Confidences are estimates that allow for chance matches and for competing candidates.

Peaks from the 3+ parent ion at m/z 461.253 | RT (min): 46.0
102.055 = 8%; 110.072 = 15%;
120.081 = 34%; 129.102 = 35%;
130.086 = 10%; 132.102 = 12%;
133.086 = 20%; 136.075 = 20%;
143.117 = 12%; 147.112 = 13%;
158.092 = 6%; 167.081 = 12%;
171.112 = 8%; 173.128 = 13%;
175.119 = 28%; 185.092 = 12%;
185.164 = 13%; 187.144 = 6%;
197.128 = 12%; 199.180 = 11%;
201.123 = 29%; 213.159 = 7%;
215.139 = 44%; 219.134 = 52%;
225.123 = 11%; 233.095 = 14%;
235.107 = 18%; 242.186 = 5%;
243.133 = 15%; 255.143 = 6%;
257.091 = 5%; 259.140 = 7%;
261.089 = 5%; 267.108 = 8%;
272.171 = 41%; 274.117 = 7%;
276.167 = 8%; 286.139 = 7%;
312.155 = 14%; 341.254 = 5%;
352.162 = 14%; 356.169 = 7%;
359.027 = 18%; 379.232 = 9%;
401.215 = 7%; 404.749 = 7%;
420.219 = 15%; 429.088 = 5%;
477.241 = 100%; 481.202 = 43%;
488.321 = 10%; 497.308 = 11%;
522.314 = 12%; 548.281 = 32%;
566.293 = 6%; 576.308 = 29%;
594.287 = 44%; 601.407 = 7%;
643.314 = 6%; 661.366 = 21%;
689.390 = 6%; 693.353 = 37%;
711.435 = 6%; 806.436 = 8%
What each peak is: imm. E = 102.06 | imm. H = 110.07 | y1-NH3+ = 158.09 | y1+ = 175.12 | y2-NH3+ = 259.14 | y2+ = 276.17 | b3+ = 352.16 | y4+ = 420.22 | y5+ = 477.24 | b4+ = 481.20 | a5+ = 566.29 | y6+ = 576.31 | b5+ = 594.29 | y7+ = 689.39 | b6+ = 693.35 | b7+ = 806.44
Possible sequences: {"DVHEIVLVGGSTR": "firm"}
Matched intensity: 35%; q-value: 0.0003; Observed mass: 1380.737 Da

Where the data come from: This one is from Drosophila melanogaster. Cleaved with trypsin. MS/MS on Q Exactive, fragmentation by HCD.